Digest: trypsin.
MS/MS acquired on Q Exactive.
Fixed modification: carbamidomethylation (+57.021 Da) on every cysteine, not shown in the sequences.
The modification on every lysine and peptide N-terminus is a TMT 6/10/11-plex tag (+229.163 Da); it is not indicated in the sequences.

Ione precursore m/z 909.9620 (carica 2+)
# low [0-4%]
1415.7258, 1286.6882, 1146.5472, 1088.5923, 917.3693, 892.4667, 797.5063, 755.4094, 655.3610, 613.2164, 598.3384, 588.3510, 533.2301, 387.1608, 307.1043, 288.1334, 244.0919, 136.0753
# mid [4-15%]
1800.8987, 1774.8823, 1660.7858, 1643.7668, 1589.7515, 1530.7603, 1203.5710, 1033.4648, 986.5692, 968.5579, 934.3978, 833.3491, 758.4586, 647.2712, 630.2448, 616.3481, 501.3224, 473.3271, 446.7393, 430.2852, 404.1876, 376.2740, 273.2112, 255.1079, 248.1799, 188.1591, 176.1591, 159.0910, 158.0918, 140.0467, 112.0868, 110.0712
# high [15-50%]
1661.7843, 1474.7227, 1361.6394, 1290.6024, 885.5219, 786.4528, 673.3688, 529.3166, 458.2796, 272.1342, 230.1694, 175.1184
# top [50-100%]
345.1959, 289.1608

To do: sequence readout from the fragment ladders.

The precursor, m/z 909.9620 with charge state 2+, has neutral mass 1817.909 Da.

y series, C-terminal end first, starting from the mass of water plus a proton (19.018):
y1 175.1184: +156.1006 = R
y2 289.1608: +114.0424 = N
y3 404.1876: +115.0268 = D
y4 533.2301: +129.0425 = E
y5 647.2712: +114.0411 = N
y6 833.3491: +186.0779 = W
y7 934.3978: +101.0487 = T
y8 1033.4648: +99.0670 = V
y9 1146.5472: +113.0824 = L/I
y10 1203.5710: +57.0238 = G
y11 1290.6024: +87.0314 = S
y12 1361.6394: +71.0370 = A
y13 1474.7227: +113.0833 = L/I
Subtracting the last y ion from MH+: 344.19 = D with the terminal +229.16

b series, read from the N-terminus, starting from a proton (1.007):
b1 345.1959: +344.1886 = D with the terminal +229.16
b2 458.2796: +113.0837 = L/I
b3 529.3166: +71.0370 = A
b4 616.3481: +87.0315 = S
b5 673.3688: +57.0207 = G
b6 786.4528: +113.0840 = L/I
b7 885.5219: +99.0691 = V
b8 986.5692: +101.0473 = T
b10 1286.6882: +300.1190 = a gap (could be H + Y, or N + W, in either order)
b11 1415.7258: +129.0376 = E
b12 1530.7603: +115.0345 = D
What is left from the last b ion to MH+ less water: 270.15 = a gap (could be N + R, in either order)

The assignment is DLASGIVTWNEDNR, and calculation gives its mass as 1817.911 Da. The steps do not tell L from I, so the letters chosen there are not shown by the ladders.

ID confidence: 99%
Ions assigned: 112.0868 [imm. R-NH3], 158.0918 [y1-NH3], 159.0910 [imm. W], 175.1184 [y1], 230.1694 [whole tag], 244.0919 [NE internal], 272.1342 [y2-NH3], 288.1334 [TW internal], 289.1608 [y2], 345.1959 [b1], 387.1608 [y3-NH3], 404.1876 [y3], 430.2852 [a2], 458.2796 [b2], 501.3224 [a3], 529.3166 [b3], 533.2301 [y4], 588.3510 [a4], 598.3384 [b4-H2O], 616.3481 [b4], 630.2448 [y5-NH3], 647.2712 [y5], 655.3610 [b5-H2O], 673.3688 [b5], 758.4586 [a6], 786.4528 [b6], 833.3491 [y6], 885.5219 [b7], 917.3693 [y7-NH3], 934.3978 [y7], 968.5579 [b8-H2O], 986.5692 [b8], 1033.4648 [y8], 1146.5472 [y9], 1203.5710 [y10], 1286.6882 [b10], 1290.6024 [y11], 1361.6394 [y12], 1415.7258 [b11], 1474.7227 [y13], 1530.7603 [b12]